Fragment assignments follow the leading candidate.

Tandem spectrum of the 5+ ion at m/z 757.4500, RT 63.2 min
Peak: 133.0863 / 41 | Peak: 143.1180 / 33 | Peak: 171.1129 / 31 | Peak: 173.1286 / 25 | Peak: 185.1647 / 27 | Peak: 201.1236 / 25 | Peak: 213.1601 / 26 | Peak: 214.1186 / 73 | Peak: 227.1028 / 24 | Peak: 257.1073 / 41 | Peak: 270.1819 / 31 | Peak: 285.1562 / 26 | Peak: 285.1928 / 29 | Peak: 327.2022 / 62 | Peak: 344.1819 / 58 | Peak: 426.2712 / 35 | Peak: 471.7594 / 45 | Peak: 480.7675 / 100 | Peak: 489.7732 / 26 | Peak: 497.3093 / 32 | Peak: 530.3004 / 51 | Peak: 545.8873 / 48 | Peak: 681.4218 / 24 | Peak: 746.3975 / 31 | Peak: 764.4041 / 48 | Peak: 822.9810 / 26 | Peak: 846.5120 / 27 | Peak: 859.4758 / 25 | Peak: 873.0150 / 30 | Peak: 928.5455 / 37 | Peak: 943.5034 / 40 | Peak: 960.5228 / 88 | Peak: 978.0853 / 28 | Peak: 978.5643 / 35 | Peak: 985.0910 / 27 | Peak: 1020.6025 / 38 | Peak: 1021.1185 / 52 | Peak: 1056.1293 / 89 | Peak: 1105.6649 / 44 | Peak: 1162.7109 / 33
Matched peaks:
int(LG-CO) 143.1180
int(LG) 171.1129
int(TV-CO) 173.1286
int(VL-CO) 185.1647
int(TV) 201.1236
int(VL) 213.1601
int(VGG) 214.1186
int(VLG) 270.1819
int(AVGG) 285.1562
int(VLGG) 327.2022
y7^2 344.1819
b10-H2O^2 480.7675
b10^2 489.7732
b11-H2O^2 530.3004
b8-H2O 746.3975
b8 764.4041
b9-H2O 859.4758
y18^2 928.5455
b10-H2O 960.5228
y19^2 985.0910
y20^2 1020.6025
b22^2 1021.1185
y21^2 1056.1293
y22^2 1105.6649
Peptide: QAHVLGGTLTVAVGGVLVAALLVFTVALLVRGRGAGNGR
Estimated probability: 60%
Precursor neutral mass: 3782.214 Da

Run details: Source organism: Homo sapiens. The fragmentation method was HCD.